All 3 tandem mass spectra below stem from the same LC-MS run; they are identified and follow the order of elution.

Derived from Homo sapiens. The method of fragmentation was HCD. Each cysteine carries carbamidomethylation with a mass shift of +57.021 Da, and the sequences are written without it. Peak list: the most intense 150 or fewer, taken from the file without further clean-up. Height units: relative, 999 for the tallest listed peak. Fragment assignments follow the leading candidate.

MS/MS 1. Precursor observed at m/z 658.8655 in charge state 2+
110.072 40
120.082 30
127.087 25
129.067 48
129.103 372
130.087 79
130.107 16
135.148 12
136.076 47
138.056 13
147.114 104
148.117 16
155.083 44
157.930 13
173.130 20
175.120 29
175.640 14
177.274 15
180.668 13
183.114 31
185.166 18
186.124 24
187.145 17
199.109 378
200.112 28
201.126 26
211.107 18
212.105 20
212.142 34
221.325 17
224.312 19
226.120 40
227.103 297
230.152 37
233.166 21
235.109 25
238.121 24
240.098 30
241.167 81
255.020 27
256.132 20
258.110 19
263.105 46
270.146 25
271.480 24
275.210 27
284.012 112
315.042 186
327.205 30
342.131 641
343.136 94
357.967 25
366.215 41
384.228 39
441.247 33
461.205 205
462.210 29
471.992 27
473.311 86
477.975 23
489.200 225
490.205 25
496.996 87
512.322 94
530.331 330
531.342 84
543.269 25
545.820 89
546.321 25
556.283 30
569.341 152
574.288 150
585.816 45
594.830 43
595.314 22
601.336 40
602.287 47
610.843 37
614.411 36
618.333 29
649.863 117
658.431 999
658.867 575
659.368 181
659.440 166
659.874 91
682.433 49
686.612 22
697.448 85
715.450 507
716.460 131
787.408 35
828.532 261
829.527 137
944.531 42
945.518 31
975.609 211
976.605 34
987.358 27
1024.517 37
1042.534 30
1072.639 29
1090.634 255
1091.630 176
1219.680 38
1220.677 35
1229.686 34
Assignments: 147.114 y1+ +K, 275.210 y2+ +K, 473.311 y4+ +PT, 530.331 y5+ +G, 715.450 y7+ +GK, 828.532 y8+ +L, 975.609 y9+ +F, 1090.634 y10+ +D, 545.820 y10++, 1219.680 y11+ +E, 227.103 b2+ +PE, 342.131 b3+ +D, 489.200 b4+ +F, 602.287 b5+ +L, 787.408 b7+ +GK, 1042.534 b10+ +GPT, 585.816 b11++ +K, 129.103 y1-H2O+, 130.087 y1-NH3+, 512.322 y5-H2O+, 697.448 y7-H2O+, 601.336 y11-H2O++, 1024.517 b10-H2O+, 199.109 a2+, 461.205 a4+, 574.288 a5+, 649.863 prec-H2O++, 658.867 prec++, 127.087 internal-GP-CO, 155.083 internal-GP, 186.124 internal-GK, 212.142 internal-TK-H2O, 230.152 internal-TK, 235.109 internal-DF-CO, 238.121 internal-GPT-H2O, 256.132 internal-GPT, 263.105 internal-DF, 327.205 internal-PTK, 384.228 internal-KGPT, 120.082 immonium F, 130.107 y1-H2O+ M+1, 148.117 y1+ M+1, 200.112 a2+ M+1, 343.136 b3+ M+1, 462.210 a4+ M+1, 490.205 b4+ M+1, 546.321 y10++ M+1, 659.368 prec++ M+1, 659.874 prec++ M+2, 716.460 y7+ M+1, 976.605 y9+ M+1, 1091.630 y10+ M+1, 1220.677 y11+ M+1
Top candidate: PEDFLGKGPTKK, probability 99%
Mods: none

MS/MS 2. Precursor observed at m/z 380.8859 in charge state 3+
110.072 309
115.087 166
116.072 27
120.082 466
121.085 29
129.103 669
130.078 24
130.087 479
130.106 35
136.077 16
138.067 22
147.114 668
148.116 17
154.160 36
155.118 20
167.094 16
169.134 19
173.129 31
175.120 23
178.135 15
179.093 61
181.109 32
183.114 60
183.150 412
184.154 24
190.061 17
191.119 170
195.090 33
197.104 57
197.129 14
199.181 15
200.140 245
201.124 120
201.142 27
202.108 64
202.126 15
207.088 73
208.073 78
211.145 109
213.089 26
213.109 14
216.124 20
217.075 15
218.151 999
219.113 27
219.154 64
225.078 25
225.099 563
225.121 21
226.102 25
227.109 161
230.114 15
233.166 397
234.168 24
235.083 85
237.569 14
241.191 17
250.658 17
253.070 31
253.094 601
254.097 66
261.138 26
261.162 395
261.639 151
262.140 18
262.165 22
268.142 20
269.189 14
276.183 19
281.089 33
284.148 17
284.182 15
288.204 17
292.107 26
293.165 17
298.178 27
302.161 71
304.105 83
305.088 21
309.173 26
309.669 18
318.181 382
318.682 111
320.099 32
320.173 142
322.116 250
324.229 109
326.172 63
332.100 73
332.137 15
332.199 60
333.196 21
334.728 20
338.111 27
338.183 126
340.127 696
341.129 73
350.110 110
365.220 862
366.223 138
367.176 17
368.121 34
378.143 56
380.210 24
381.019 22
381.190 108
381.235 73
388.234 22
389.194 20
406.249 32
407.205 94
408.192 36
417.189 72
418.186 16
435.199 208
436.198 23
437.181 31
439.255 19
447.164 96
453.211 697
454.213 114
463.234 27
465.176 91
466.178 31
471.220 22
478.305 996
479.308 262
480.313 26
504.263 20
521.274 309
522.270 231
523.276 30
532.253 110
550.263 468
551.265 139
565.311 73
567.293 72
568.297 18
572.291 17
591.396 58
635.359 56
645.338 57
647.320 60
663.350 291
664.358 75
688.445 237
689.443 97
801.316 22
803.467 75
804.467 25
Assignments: 147.114 y1+ +K, 218.151 y2+ +A, 365.220 y3+ +F, 183.114 y3++, 478.305 y4+ +L, 688.445 y6+ +PI, 803.467 y7+ +D, 201.124 b2+ +LS, 338.183 b3+ +H, 453.211 b4+ +D, 227.109 b4++, 550.263 b5+ +P, 663.350 b6+ +I, 129.103 y1-H2O+, 130.087 y1-NH3+, 200.140 y2-H2O+, 320.173 b3-H2O+, 435.199 b4-H2O+, 532.253 b5-H2O+, 645.338 b6-H2O+, 173.129 a2+, 522.270 a5+, 635.359 a6+, 183.150 internal-PI-CO, 191.119 internal-FA-CO, 197.104 internal-SH-CO, 207.088 internal-SH-H2O, 211.145 internal-PI, 213.089 internal-DP, 219.113 internal-FA, 225.099 internal-SH, 233.166 internal-LF-CO, 253.094 internal-HD, 261.162 internal-LF, 322.116 internal-SHD-H2O, 324.229 internal-PIL, 326.172 internal-DPI, 332.199 internal-LFA, 340.127 internal-SHD, 437.181 internal-SHDP, 439.255 internal-DPIL, 463.234 internal-HDPI, 110.072 immonium H, 120.082 immonium F, 121.085 immonium F M+1, 130.106 y1-H2O+ M+1, 148.116 y1+ M+1, 184.154 internal-PI-CO M+1, 201.142 y2-H2O+ M+1, 202.126 b2+ M+1, 219.154 y2+ M+1, 226.102 internal-SH M+1, 234.168 internal-LF-CO M+1, 254.097 internal-HD M+1, 262.165 internal-LF M+1, 341.129 internal-SHD M+1, 366.223 y3+ M+1, 436.198 b4-H2O+ M+1, 454.213 b4+ M+1, 479.308 y4+ M+1, 480.313 y4+ M+2, 523.276 a5+ M+1, 551.265 b5+ M+1, 664.358 b6+ M+1, 689.443 y6+ M+1, 804.467 y7+ M+1
Top candidate: LSHDPILFAK, probability 99%
Mods: none

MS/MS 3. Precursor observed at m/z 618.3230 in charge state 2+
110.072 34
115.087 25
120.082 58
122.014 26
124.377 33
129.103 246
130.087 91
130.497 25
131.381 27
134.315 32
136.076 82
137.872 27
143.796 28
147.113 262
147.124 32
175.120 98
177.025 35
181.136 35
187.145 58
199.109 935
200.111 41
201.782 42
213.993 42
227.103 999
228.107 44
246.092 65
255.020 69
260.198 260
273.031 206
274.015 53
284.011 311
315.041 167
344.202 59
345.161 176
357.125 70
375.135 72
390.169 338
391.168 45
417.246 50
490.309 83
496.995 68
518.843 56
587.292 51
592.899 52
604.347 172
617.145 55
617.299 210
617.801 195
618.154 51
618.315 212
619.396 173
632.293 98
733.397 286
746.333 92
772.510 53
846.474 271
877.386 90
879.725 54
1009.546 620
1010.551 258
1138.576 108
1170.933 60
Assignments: 147.113 y1+ +K, 260.198 y2+ +I, 490.309 y4+ +MV, 604.347 y5+ +N, 733.397 y6+ +E, 846.474 y7+ +L, 1009.546 y8+ +Y, 1138.576 y9+ +E, 227.103 b2+ +PE, 390.169 b3+ +Y, 632.293 b5+ +LE, 746.333 b6+ +N, 877.386 b7+ +M, 129.103 y1-H2O+, 130.087 y1-NH3+, 199.109 a2+, 246.092 internal-NM, 344.202 internal-MVI, 345.161 internal-NMV, 357.125 internal-ENM-H2O, 375.135 internal-ENM, 136.076 immonium Y, 200.111 a2+ M+1, 228.107 b2+ M+1, 391.168 b3+ M+1, 1010.551 y8+ M+1
Top candidate: PEYLENMVIK, probability 99%
Mods: none